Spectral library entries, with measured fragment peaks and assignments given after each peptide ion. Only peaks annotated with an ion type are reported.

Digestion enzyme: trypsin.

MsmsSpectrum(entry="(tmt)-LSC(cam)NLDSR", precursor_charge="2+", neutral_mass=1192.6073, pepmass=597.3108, mz_array=[112.086, 133.042, 157.107, 158.092, 175.071, 175.119, 203.068, 230.058, 230.170, 244.143, 245.123, 248.070, 262.151, 275.083, 315.258, 343.253, 360.150, 430.285, 587.277, 588.305, 590.316, 604.304, 676.365, 704.359, 764.333, 789.447, 817.442, 851.368, 915.447, 932.470], intensity_array=[36, 79, 34, 404, 54, 486, 47, 30, 524, 26, 169, 50, 999, 28, 38, 69, 30, 65, 61, 89, 98, 29, 50, 242, 55, 49, 114, 168, 48, 583], ion=["imm(R-17)", "imm(C(cam))", "y1-18", "y1-17", "int. DS-28", "y1", "int. DS", "int. SC(cam)-18", "cleaved tag", "y2-18", "y2-17", "int. SC(cam)", "y2", "int. C(cam)N", "a1", "b1", "y3-17", "b2", "y5-17", "precursor-18(2+)", "b3", "y5", "a4", "b4", "y6", "a5", "b5", "y7", "b6-17", "b6"])
Assignment confidence: 0.99

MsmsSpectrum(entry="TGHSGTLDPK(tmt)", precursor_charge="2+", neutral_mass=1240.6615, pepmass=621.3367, mz_array=[110.070, 167.092, 195.087, 197.101, 225.099, 230.170, 268.141, 278.125, 282.119, 296.134, 355.168, 365.154, 376.269, 383.164, 422.179, 440.182, 473.327, 523.225, 533.300, 533.796, 541.232, 542.299, 588.352, 612.331, 654.320, 701.437, 751.330, 769.344, 802.492, 859.506, 946.540], intensity_array=[999, 58, 399, 174, 169, 263, 103, 60, 73, 266, 39, 38, 33, 160, 42, 56, 971, 181, 121, 41, 85, 347, 264, 483, 222, 198, 114, 298, 93, 227, 548], ion=["imm(H)", "int. GH-28", "int. GH", "int. HS-28", "int. HS", "cleaved tag", "a3", "b3-18", "int. GHS", "b3", "a4", "b4-18", "y1", "b4", "b5-18", "b5", "y2", "b6-18", "y8-18(2+)", "y8-17(2+)", "b6", "y8(2+)", "y3", "precursor-18(2+)", "b7", "y4", "b8-18", "b8", "y5", "y6", "y7"])
Assignment confidence: 0.99